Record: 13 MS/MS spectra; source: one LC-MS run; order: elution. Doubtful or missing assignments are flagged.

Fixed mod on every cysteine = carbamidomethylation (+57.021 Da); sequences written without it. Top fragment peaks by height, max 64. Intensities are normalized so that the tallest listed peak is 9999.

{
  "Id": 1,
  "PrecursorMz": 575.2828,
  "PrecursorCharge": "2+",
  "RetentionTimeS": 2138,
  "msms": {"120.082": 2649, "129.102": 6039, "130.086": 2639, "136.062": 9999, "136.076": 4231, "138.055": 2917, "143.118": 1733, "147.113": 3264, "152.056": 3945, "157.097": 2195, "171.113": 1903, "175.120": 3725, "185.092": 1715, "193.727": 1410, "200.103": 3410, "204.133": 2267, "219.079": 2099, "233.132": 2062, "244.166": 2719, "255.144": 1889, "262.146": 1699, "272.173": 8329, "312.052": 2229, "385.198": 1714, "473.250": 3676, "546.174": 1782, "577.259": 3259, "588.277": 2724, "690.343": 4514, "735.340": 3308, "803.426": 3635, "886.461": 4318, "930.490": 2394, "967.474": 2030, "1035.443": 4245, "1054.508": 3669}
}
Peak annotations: 175.12 y1 | 200.10 b2 | 577.26 y5 | 690.34 y6 | 803.43 y7 | 886.46 y8-CH4SO
Assignment: AQM(ox)LLSDEAR
Conf.: confident, 99%
PTMs: oxidation on M3
Bonds covered: 5 of 9
Protein's organism: Cupriavidus metallidurans

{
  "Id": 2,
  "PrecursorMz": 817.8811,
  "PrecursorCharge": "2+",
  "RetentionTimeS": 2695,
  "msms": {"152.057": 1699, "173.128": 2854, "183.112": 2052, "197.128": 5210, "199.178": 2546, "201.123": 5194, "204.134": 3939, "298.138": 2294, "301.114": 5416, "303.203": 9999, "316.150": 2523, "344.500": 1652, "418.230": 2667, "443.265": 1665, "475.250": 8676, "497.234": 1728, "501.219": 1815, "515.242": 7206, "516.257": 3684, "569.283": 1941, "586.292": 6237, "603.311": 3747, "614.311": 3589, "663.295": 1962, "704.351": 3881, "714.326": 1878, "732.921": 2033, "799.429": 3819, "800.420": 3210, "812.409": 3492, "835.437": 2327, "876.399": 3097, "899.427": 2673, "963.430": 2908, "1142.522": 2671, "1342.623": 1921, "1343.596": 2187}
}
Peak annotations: 201.12 a2 | 298.14 b3-H2O | 316.15 b3 | 516.26 y4 | 663.30 y5 | 812.41 y8-CH4SO | 876.40 y8 | 963.43 y9 | 1142.52 y11-CH4SO
Assignment: EVSLNESGGVM(ox)PM(ox)PR
Conf.: probable, 90%
PTMs: oxidation on M11 and oxidation on M13
Bonds covered: 5 of 14
Protein's organism: Cupriavidus metallidurans

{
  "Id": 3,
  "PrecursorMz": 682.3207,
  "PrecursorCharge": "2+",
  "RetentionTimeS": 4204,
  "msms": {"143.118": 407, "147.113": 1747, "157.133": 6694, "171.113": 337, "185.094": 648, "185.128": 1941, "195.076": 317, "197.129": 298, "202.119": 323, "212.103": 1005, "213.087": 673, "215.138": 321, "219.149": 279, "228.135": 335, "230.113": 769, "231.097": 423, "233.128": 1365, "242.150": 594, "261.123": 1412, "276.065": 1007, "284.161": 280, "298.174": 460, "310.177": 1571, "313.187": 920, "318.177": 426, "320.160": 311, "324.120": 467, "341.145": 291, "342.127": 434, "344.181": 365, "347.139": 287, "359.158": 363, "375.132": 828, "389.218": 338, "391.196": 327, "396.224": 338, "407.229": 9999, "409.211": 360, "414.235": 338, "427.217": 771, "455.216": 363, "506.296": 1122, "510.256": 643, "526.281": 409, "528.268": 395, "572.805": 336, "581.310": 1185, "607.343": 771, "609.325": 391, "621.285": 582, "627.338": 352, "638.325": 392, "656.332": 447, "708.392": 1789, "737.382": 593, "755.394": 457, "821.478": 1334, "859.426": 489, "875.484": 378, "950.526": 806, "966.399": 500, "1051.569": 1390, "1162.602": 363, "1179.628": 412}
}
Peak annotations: 143.12 a2 | 147.11 y1 | 171.11 b2 | 318.18 y4 | 966.40 y10
Assignment: GIVQGMDDMVGGGK
Conf.: probable, 90%
PTMs: none
Bonds covered: 4 of 13
Protein's organism: Cupriavidus metallidurans

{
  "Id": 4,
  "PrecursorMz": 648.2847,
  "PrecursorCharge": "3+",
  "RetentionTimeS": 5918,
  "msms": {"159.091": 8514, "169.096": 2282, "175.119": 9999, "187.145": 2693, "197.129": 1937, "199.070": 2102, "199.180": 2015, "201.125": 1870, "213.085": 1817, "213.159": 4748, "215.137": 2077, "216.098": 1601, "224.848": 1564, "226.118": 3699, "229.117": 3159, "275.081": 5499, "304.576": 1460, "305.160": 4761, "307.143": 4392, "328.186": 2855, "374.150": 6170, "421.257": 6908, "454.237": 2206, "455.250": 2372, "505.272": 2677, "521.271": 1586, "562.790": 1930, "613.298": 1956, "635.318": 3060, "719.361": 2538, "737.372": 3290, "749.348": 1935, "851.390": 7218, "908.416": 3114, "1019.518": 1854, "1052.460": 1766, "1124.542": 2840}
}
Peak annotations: 216.10 internal TGG | 275.08 b2 | 307.14 y2 | 374.15 b3 | 521.27 y4 | 635.32 y6 | 851.39 y8
Assignment: NCVIMDDMIDTGGTLCK
Conf.: probable, 90%
PTMs: only the fixed ones
Bonds covered: 6 of 16
Protein's organism: Cupriavidus metallidurans

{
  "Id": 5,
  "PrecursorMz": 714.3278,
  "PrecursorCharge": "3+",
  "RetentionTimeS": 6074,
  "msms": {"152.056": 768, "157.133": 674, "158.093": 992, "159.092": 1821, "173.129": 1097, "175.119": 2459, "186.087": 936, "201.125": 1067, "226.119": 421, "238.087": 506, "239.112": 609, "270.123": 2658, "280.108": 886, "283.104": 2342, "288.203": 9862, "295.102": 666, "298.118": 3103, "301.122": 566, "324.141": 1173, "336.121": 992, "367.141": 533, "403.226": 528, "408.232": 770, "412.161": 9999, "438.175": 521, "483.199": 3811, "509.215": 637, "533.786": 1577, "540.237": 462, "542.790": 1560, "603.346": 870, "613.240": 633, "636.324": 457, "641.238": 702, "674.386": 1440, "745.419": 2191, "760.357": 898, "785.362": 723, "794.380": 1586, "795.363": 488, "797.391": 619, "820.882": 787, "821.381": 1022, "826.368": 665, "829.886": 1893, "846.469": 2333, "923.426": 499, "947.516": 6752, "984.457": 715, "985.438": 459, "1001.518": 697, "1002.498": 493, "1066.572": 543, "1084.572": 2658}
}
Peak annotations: 158.09 y1-NH3 | 159.09 Imm-W | 173.13 internal TV-CO | 175.12 y1 | 186.09 internal NA | 201.13 internal TV | 239.11 internal HT | 270.12 a2 | 280.11 b2-H2O | 288.20 y2 | 298.12 b2 | 403.23 y3 | 412.16 b3 | 483.20 b4 | 533.79 y10-H2O++ | 542.79 y10++ | 603.35 y5 | 674.39 y6 | 745.42 y7 | 785.36 y14-H2O++ | 794.38 y14++ | 820.88 y15-H2O++ | 821.38 y15-NH3++ | 829.89 y15++ | 846.47 y8 | 947.52 y9 | 1066.57 y10-H2O | 1084.57 y10
Assignment: (pyro)-QWNAASDDWHTTAATVDLR
Conf.: confident, 99%
PTMs: cyclisation to pyroglutamate on the N-terminus
Bonds covered: 13 of 18
Protein's organism: Cupriavidus metallidurans

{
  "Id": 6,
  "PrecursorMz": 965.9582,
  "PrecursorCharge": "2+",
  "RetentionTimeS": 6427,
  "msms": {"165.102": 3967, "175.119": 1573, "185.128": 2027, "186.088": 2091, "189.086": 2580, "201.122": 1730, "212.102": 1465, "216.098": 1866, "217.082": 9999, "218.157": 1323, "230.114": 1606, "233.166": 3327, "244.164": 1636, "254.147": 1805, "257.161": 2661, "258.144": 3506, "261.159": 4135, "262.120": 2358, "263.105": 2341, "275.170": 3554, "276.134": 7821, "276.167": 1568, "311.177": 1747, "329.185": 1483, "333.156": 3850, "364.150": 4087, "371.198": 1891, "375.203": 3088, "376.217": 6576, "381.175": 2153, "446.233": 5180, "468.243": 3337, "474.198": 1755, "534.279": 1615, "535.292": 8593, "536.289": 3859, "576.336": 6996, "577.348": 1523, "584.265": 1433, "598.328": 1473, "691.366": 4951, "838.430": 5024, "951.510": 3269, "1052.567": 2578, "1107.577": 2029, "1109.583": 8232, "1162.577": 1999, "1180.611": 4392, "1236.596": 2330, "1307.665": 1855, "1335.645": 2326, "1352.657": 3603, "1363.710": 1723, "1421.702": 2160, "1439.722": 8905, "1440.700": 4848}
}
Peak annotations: 189.09 a2 | 201.12 internal SL | 212.10 internal TQ-H2O | 216.10 internal QS | 217.08 b2 | 230.11 internal TQ | 233.17 internal LF-CO | 257.16 y2-H2O | 258.14 y2-NH3 | 261.16 internal LF | 263.11 internal DF | 275.17 y2 | 276.13 internal FQ | 364.15 b3 | 376.22 y3 | 474.20 b4-H2O | 576.34 y5 | 691.37 y6 | 838.43 y7 | 951.51 y8 | 1052.57 y9 | 1109.58 y10 | 1180.61 y11 | 1335.65 y13-NH3 | 1352.66 y13 | 1421.70 y14-H2O | 1439.72 y14
Assignment: TDFQSGDAGTLFDSLTQK
Conf.: confident, 99%
PTMs: none
Bonds covered: 13 of 17
Protein's organism: Cupriavidus metallidurans

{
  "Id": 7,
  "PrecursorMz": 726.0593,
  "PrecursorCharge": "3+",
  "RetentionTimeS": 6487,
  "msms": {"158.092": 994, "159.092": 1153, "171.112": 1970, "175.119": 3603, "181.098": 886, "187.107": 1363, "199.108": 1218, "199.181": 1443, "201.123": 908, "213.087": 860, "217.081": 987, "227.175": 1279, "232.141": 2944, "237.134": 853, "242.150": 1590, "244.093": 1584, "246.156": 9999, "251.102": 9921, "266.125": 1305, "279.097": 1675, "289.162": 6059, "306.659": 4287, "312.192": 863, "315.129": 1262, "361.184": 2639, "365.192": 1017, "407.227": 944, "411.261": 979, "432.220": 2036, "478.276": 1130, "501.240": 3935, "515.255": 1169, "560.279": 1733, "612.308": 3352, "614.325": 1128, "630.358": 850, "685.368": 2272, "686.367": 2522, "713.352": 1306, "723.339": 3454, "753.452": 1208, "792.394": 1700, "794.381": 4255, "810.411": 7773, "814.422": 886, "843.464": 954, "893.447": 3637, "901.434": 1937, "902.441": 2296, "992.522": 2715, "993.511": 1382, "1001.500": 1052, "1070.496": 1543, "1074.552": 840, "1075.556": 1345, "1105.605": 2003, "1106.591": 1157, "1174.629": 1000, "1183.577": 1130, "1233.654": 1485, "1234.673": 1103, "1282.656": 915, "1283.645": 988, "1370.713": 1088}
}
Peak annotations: 158.09 y1-NH3 | 175.12 y1 | 232.14 y2 | 242.15 b2 | 244.09 internal ADG | 306.66 y6++ | 312.19 internal PTL | 411.26 internal PTLV | 515.26 y5 | 612.31 y6 | 713.35 y7 | 753.45 b7 | 792.39 y8-H2O | 810.41 y8
Assignment: IQTPTLVIAGSGDIPTPPADGR
Conf.: probable, 90%
PTMs: none
Bonds covered: 8 of 21
Protein's organism: Cupriavidus metallidurans
Probably co-isolated: AKEELIEFGGVVSEALPDNR (3+), giving 289.16 y2 | 501.24 y4 | 614.33 y5 | 901.43 y8 | 1074.55 b10

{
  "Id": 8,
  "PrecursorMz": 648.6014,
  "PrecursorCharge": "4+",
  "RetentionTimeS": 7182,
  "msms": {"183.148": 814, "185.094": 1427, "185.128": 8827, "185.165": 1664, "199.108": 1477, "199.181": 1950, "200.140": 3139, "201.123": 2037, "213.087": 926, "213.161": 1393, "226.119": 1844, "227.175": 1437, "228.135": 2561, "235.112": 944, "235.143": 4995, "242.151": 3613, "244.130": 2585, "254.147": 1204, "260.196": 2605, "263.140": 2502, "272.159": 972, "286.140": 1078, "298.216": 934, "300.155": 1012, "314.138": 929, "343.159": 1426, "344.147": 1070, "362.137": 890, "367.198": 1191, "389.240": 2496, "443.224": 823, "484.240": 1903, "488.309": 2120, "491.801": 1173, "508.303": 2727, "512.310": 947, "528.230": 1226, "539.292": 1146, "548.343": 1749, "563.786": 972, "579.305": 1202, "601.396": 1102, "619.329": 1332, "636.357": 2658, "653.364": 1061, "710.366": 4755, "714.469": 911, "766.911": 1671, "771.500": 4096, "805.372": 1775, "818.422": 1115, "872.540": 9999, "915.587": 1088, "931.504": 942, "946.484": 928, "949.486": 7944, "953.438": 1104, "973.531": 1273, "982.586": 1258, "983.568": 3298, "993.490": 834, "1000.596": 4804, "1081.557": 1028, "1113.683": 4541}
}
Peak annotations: 228.14 internal IGG | 235.14 a2 | 254.15 internal TVA-H2O | 263.14 b2 | 272.16 internal TVA | 286.14 internal SPT | 300.16 internal ADL | 343.16 internal GGLD | 367.20 y6-H2O++ | 484.24 internal PTVAD | 508.30 y4 | 539.29 y9++ | 619.33 y5-NH3 | 636.36 y5 | 710.37 y13++ | 766.91 y14++ | 946.48 b9 | 949.49 y8
Assignment: YVSPTVADLLIGGLDKPTDQPVHR
Conf.: probable, 90%
PTMs: none
Bonds covered: 8 of 23
Protein's organism: Cupriavidus metallidurans
Probably co-isolated: AILQTGLIVELK (2+), giving 185.13 b2 | 260.20 y2 | 389.24 y3 | 488.31 y4 | 771.50 y7 | 872.54 y8 | 1000.60 y9 | 1113.68 y10

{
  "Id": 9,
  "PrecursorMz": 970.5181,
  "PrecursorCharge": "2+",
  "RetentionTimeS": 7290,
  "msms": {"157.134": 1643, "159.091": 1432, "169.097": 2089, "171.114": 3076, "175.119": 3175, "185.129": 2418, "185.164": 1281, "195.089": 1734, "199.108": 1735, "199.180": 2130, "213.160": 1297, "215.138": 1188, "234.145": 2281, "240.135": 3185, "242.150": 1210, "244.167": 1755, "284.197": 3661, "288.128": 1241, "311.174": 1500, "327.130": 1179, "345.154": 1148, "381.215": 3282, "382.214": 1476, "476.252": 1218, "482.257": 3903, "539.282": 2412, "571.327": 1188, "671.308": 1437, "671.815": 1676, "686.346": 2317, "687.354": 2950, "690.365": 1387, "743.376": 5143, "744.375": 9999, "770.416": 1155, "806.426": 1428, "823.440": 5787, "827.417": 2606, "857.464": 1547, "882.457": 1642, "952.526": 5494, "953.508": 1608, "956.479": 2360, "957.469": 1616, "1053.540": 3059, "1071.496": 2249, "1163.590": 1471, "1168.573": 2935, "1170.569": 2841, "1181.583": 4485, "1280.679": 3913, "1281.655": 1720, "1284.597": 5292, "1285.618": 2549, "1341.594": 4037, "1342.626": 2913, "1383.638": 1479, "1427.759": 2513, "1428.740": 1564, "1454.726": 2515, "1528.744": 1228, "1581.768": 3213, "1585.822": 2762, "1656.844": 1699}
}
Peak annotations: 171.11 b2 | 175.12 y1 | 242.15 internal IAG | 284.20 b3 | 476.25 internal TFVQ | 806.43 y7-NH3 | 823.44 y7 | 1053.54 y9 | 1163.59 y10-H2O | 1181.58 y10 | 1280.68 y11 | 1427.76 y12 | 1585.82 y14 | 1656.84 y15
Assignment: AVIAGTFVQTEPGFAYLR
Conf.: confident, 99%
PTMs: none
Bonds covered: 9 of 17
Protein's organism: Cupriavidus metallidurans

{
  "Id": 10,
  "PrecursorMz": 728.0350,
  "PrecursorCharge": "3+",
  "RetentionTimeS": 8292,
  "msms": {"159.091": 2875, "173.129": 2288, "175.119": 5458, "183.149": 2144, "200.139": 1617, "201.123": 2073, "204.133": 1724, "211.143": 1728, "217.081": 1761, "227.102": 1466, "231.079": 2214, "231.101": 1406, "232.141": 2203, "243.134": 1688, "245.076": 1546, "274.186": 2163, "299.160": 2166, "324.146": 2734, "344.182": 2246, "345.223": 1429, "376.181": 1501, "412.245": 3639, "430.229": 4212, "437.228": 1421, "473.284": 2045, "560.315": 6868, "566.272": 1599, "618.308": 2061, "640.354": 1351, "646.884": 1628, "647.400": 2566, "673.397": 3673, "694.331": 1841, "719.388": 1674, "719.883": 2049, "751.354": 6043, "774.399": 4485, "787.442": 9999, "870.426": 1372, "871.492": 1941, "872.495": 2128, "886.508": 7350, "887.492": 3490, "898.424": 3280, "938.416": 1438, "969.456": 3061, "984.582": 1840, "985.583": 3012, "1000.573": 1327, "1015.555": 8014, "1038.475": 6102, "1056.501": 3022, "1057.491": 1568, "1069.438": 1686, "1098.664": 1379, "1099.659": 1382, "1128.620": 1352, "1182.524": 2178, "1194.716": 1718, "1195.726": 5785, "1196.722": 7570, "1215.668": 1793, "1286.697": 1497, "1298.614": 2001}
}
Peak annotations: 159.09 Imm-W | 204.13 y2 | 217.08 a2 | 245.08 b2 | 430.23 y4 | 618.31 y6 | 774.40 y8 | 887.49 y9 | 1000.57 y10 | 1069.44 b9 | 1182.52 b10
Assignment: DEGWLAEHMLILGVTSPEGK
Conf.: probable, 90%
PTMs: none
Bonds covered: 8 of 19
Protein's organism: Cupriavidus metallidurans
Probably co-isolated: HWIEQGFASLEVNLSQLGR (3+), giving 175.12 y1 | 232.14 y2 | 324.15 b2 | 345.22 y3 | 437.23 b3 | 473.28 y4 | 560.32 y5 | 566.27 b4 | 673.40 y6 | 694.33 b5 | 751.35 b6 | 787.44 y7 | 886.51 y8 | 898.42 b7 | 969.46 b8 | 1015.56 y9 | 1215.67 y11 | 1286.70 y12 | 1298.61 b11

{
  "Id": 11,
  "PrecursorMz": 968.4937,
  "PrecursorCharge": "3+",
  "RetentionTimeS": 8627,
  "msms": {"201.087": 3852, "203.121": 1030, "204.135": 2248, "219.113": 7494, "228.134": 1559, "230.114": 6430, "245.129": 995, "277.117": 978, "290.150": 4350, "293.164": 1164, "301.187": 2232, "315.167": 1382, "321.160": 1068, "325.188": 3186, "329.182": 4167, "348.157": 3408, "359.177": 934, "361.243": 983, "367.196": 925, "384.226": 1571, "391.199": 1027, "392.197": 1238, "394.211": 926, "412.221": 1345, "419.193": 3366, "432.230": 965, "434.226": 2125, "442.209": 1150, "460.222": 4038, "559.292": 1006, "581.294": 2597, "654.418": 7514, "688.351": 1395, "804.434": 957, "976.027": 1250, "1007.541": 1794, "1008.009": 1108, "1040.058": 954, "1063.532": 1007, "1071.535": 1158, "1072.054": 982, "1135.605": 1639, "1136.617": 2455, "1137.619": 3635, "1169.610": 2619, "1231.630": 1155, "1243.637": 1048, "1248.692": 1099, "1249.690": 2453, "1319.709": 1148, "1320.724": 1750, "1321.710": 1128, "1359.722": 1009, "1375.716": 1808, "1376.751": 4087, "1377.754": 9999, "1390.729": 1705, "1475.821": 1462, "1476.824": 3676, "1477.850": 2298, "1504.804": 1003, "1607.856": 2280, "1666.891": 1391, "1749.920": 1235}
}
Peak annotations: 204.14 y2 | 219.11 b2 | 290.15 b3 | 315.17 y3-H2O | 325.19 internal PVQ | 329.18 internal QSL | 348.16 internal FAE | 391.20 a4 | 412.22 internal PVQS | 419.19 b4 | 434.23 y4 | 581.29 y5 | 1071.54 y18++ | 1169.61 y20++ | 1390.73 y12 | 1666.89 y14 | 1749.92 y15-CH4SO
Assignment: AFAEFPVQSLM(ox)YITNRPELVFTEGK
Conf.: probable, 90%
PTMs: oxidation on M11
Bonds covered: 10 of 24
Protein's organism: Cupriavidus metallidurans

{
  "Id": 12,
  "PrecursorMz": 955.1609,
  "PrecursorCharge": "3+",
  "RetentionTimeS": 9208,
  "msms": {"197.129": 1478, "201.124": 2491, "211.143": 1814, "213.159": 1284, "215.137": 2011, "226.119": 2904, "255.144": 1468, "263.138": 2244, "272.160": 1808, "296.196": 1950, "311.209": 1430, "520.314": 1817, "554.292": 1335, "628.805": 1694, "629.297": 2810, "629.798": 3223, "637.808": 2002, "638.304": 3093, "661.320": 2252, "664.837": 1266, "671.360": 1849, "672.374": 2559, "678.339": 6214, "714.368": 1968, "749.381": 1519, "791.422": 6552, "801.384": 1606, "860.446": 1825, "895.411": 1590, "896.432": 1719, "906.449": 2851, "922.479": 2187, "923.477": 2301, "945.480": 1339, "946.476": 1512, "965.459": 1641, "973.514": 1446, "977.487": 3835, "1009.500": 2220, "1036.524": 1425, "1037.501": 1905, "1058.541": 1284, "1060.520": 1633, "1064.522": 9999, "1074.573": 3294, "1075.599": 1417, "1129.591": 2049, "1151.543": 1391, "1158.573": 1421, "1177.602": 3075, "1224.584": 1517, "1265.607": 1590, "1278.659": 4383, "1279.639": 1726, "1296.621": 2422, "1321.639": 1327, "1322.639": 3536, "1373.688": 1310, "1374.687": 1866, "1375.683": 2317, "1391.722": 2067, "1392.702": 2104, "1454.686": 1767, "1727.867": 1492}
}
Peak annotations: 272.16 internal ISA | 628.81 b12-H2O++ | 629.30 b12-NH3++ | 629.80 b12-NH3++ 13C | 637.81 b12++ | 638.30 b12++ 13C | 661.32 b6 | 678.34 y6 | 791.42 y7 | 906.45 y8 | 945.48 b9 | 946.48 b9 13C | 977.49 y9 | 1064.52 y10 | 1177.60 y11 | 1278.66 y12 | 1373.69 b13 | 1374.69 b13 13C | 1375.68 b13 13C2 | 1391.72 y13
Assignment: KFNEAAGNLNNTVVLTISADLPFAMGR
Conf.: probable, 90%
PTMs: none
Bonds covered: 12 of 26
Protein's organism: Cupriavidus metallidurans

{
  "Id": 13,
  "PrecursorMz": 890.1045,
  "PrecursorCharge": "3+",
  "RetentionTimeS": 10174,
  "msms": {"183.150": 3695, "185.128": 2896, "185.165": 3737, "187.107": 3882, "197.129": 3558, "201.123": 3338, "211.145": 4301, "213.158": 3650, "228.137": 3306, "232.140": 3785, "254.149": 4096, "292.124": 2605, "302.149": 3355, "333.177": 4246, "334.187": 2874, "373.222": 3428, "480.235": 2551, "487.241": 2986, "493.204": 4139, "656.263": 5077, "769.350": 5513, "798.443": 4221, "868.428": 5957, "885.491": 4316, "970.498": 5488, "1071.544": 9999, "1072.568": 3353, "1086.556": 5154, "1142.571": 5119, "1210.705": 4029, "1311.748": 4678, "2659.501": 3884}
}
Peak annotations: 187.11 a2 | 333.18 y3 | 493.20 y4 | 656.26 y5 | 769.35 y6 | 868.43 y7
Assignment: VDDIGLWELNEAFAVQVLYCADK
Conf.: possible, 60%
Also possible: none of these [possible, 40%]

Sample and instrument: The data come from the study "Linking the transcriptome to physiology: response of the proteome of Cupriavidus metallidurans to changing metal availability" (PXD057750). Organism(s): Cupriavidus metallidurans CH34. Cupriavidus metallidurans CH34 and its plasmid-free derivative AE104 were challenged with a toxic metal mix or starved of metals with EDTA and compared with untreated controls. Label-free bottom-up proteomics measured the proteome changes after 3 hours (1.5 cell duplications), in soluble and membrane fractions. Conditions of this sample: medium: Tris-buffered mineral salt medium with sodium gluconate. The protein sample was treated with trypsin for digestion. Fragmentation was carried out by HCD, with Orbitrap Exploris 480 as the instrument.